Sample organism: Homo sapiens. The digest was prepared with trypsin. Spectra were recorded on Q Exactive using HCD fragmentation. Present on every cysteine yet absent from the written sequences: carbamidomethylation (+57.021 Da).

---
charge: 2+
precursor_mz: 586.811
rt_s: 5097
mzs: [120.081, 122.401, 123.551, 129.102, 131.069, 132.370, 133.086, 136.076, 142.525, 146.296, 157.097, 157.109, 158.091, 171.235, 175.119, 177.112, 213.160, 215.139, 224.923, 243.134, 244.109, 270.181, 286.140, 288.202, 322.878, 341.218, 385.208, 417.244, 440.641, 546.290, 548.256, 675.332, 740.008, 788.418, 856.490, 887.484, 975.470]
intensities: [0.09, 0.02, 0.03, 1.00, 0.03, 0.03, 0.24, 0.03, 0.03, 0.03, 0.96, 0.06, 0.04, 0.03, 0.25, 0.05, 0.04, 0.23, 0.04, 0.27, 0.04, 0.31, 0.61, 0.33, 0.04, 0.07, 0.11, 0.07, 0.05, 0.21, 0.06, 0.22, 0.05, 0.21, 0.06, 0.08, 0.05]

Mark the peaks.
y1 +R (175.119), y2 +L (288.202), y3 +E (417.244), y4 +E (546.290), y5 +E (675.332), y6 +L (788.418), y7 +V (887.484), b1 +[Carbamyl]-I (157.097), b2 +E (286.140), b3 +V (385.208), y1-18 (157.109), y1-17 (158.091), a1 (129.102), internal VL (213.160), internal LE-28 (215.139), internal LE (243.134)

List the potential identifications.
[Carbamyl]-IEVLEEELR
Estimated confidence: 85%
Not ruled out: other (prob. 15%)

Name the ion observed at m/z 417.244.
The peak at m/z 417.244 comes from y3, that is, the last 3 residues (ELR), charge 1+.

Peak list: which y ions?
y1, y2, y3, y4, y5, y6 and y7.

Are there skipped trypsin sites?
It has none.